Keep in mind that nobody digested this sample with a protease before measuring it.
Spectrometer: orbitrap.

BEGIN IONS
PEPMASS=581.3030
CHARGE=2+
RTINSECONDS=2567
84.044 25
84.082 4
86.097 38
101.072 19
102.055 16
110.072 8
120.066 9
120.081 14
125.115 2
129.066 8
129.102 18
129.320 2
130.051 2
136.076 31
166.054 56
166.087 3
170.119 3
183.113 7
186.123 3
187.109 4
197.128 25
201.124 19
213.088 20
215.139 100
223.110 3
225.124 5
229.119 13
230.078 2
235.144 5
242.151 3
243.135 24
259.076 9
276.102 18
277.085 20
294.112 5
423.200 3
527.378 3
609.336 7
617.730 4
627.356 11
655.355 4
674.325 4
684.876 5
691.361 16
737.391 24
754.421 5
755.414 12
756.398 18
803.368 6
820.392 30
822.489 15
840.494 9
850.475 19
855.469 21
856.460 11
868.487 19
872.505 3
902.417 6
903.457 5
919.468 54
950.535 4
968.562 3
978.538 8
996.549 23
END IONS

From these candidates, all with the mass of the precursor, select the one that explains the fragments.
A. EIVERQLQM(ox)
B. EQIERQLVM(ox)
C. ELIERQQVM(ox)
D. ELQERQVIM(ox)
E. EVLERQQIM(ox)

A

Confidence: 0.99
Peak assignments: 84.044 imm E-H2O; 86.097 imm L/I; 101.072 imm Q; 102.055 a1; 166.054 y1; 201.124 VE-CO internal; 215.139 a2; 225.124 b2-H2O; 229.119 VE internal; 242.151 QL internal; 243.135 b2; 276.102 y2-H2O; 277.085 y2-NH3; 294.112 y2; 609.336 b5-H2O; 627.356 b5; 674.325 y5-NH3; 691.361 y5; 737.391 b6-H2O; 755.414 b6; 756.398 y6-CH4SO; 803.368 y6-NH3; 820.392 y6; 840.494 a7; 850.475 b7-H2O; 855.469 y7-CH4SO; 868.487 b7; 919.468 y7; 978.538 b8-H2O; 996.549 b8